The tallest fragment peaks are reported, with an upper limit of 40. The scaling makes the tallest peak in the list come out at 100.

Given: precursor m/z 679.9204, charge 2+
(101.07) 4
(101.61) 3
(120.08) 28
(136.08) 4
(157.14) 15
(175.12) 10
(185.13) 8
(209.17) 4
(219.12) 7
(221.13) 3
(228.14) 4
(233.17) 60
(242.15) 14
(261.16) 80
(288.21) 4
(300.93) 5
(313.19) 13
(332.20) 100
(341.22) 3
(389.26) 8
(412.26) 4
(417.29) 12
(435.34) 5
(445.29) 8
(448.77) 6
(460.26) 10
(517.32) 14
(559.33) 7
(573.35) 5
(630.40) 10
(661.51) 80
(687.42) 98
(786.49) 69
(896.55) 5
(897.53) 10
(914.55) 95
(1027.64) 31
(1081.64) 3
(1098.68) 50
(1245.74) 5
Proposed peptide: IFAIQVGIQTLR
Conf.: very strong
Molecular formula: C63H107N17O16; Theoretical neutral mass: 1357.8082 Da; Bond coverage: 11 of 11; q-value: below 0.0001; Order not fixed by the main ion series: none
Ions assigned:
* 101.07 = immonium Q
* 120.08 = immonium F
* 157.14 = int. AI-CO
* 175.12 = y1
* 185.13 = int. AI
* 219.12 = int. FA
* 228.14 = int. QV
* 233.17 = a2
* 242.15 = int. IQ
* 261.16 = b2
* 288.21 = y2
* 313.19 = int. AIQ
* 332.20 = b3
* 341.22 = int. IQV
* 389.26 = y3
* 412.26 = int. AIQV
* 417.29 = a4
* 445.29 = b4
* 448.77 = y8-H2O(2+)
* 460.26 = int. FAIQ
* 517.32 = y4
* 573.35 = b5
* 630.40 = y5
* 687.42 = y6
* 786.49 = y7
* 896.55 = y8-H2O
* 897.53 = y8-NH3
* 914.55 = y8
* 1027.64 = y9
* 1081.64 = y10-NH3
* 1098.68 = y10
* 1245.74 = y11

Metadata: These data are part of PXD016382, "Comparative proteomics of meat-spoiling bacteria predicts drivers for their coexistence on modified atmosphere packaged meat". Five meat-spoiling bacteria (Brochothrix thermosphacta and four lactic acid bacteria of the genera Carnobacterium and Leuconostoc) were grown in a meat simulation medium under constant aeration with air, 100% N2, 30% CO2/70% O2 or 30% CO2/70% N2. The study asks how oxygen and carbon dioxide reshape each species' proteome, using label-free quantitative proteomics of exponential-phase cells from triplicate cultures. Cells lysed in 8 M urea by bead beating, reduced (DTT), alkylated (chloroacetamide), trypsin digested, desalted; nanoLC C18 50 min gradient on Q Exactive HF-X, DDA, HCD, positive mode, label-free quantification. Experimental condition: material: bacterial cells; medium: meat simulation medium; time: exponential growth phase. Digestion was done with trypsin. Setup: Q Exactive HF-X, HCD.